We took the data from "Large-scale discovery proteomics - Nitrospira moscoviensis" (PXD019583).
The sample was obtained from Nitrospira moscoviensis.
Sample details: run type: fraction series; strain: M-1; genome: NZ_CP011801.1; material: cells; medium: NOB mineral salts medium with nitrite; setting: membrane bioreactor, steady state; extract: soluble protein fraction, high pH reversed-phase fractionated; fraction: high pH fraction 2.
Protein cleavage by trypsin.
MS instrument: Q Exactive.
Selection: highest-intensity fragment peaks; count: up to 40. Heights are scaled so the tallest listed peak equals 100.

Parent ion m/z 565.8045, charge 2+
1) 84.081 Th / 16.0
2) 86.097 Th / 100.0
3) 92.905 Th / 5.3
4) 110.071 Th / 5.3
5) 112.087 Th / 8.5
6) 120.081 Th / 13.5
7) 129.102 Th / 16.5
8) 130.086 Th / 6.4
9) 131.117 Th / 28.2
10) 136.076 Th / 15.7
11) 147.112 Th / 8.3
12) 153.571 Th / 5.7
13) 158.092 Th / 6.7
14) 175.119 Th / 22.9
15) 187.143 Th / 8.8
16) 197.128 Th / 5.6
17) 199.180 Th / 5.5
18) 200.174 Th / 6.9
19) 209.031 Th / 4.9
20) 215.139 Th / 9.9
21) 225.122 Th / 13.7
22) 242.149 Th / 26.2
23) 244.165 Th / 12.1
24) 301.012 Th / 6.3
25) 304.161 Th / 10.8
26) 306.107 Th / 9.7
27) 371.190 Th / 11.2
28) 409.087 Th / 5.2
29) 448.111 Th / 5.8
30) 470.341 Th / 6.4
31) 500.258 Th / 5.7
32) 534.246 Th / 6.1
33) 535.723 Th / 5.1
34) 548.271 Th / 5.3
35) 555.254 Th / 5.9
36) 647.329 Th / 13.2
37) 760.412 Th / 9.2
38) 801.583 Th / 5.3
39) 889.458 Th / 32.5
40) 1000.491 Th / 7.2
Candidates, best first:
1. LQEILTEER (very high, 99%)
Modifications: none | Precursor error: -3.1 ppm | Backbone bonds with an ion: 6 of 8 | Source protein: ATP phosphoribosyltransferase regulatory subunit (hisZ, A0A0K2GGU9) | Residues: 191-199 | Protein's organism: Nitrospira moscoviensis | Neutral mass: 1129.594 Da
Interpreted peaks:
86.097 imm L/I
889.458 y7+
242.149 b2+
175.119 y1+
225.122 b2-NH3+
647.329 y5+
371.190 b3+
304.161 y2+
215.139 internal LT
760.412 y6+
187.143 internal LT-CO
112.087 imm R-NH3
1000.491 y8-NH3+
158.092 y1-NH3+
534.246 y4+
500.258 y8-H2O++
197.128 internal LT-H2O